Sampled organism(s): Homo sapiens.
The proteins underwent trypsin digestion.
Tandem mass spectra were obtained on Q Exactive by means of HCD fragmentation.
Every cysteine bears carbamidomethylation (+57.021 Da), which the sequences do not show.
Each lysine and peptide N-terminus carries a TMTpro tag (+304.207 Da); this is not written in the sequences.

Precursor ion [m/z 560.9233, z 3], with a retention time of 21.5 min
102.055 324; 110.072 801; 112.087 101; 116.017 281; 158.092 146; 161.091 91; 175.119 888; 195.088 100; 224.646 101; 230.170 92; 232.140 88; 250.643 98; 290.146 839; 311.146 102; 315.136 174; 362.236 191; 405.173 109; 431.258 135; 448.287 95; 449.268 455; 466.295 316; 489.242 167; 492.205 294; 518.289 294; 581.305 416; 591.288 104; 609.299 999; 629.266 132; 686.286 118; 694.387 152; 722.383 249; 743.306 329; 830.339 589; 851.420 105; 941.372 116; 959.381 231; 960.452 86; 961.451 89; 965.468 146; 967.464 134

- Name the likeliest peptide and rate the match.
  * GSCLESGGHSN[Deamidated]DR (confidence 0.99)

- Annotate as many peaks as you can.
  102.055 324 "imm(E)"; 110.072 801 "imm(H)"; 112.087 101 "imm(R-NH3)"; 116.017 281 "unassigned"; 158.092 146 "y1-NH3"; 161.091 91 "unassigned"; 175.119 888 "y1"; 195.088 100 "int(GH)"; 224.646 101 "unassigned"; 230.170 92 "unassigned"; 232.140 88 "unassigned"; 250.643 98 "unassigned"; 290.146 839 "y2"; 311.146 102 "unassigned"; 315.136 174 "y5 2+"; 362.236 191 "b1"; 405.173 109 "y3"; 431.258 135 "b2-H2O"; 448.287 95 "unassigned"; 449.268 455 "b2"; 466.295 316 "unassigned"; 489.242 167 "unassigned"; 492.205 294 "y4"; 518.289 294 "unassigned"; 581.305 416 "a3"; 591.288 104 "b3-H2O"; 609.299 999 "b3"; 629.266 132 "y5"; 686.286 118 "y6"; 694.387 152 "a4"; 722.383 249 "b4"; 743.306 329 "y7"; 830.339 589 "y8"; 851.420 105 "b5"; 941.372 116 "y9-H2O"; 959.381 231 "y9"; 960.452 86 "unassigned"; 961.451 89 "unassigned"; 965.468 146 "unassigned"; 967.464 134 "unassigned"